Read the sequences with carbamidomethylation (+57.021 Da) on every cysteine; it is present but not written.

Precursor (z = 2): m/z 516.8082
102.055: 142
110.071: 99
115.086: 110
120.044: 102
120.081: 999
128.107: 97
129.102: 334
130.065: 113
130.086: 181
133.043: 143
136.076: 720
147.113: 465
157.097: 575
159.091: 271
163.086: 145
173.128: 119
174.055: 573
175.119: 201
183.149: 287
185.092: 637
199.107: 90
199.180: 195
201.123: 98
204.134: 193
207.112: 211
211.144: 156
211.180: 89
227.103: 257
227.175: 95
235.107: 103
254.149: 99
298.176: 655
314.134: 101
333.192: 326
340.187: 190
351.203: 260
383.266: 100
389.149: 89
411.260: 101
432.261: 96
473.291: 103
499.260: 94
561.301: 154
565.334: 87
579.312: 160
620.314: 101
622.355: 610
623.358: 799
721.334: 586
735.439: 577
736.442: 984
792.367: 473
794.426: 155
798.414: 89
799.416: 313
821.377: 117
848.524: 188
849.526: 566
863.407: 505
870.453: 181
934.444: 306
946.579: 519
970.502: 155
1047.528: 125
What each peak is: 147.113 -> y1 +K | 204.134 -> y2 +G | 351.203 -> y3 +F | 565.334 -> y5 +TL | 622.355 -> y6 +G | 735.439 -> y7 +I | 848.524 -> y8 +I | 473.291 -> y9++ +P | 185.092 -> b2 +SP | 298.176 -> b3 +I | 411.260 -> b4 +I | 129.102 -> y1-H2O | 130.086 -> y1-NH3 | 333.192 -> y3-H2O | 157.097 -> a2 | 383.266 -> a4 | 120.081 -> immonium F
Potential peptides:
1. SPIIGTLFGK [secure, 99%]
Modified residues: none
Calculated mass: 1031.6015 Da
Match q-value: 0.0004
Observed mass: 1031.602 Da
Stretches of unproven order: T6-L7

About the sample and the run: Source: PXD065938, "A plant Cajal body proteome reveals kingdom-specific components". Biological source: Nicotiana benthamiana. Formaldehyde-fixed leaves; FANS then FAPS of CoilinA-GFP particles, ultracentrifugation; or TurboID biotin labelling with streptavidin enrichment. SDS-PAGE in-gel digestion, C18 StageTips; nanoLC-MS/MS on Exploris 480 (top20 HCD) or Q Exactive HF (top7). Sample conditions: material: leaf nuclear fractions and isolated Cajal bodies; extract: fluorescence-activated sorted nuclei and particles, crosslink reversed; method: label-free, Orbitrap Exploris 480, top20 HCD; pooled peak list. Digestion of the proteins employed trypsin. Fragment peaks have been charge-reduced to 1+ wherever their charge could be determined.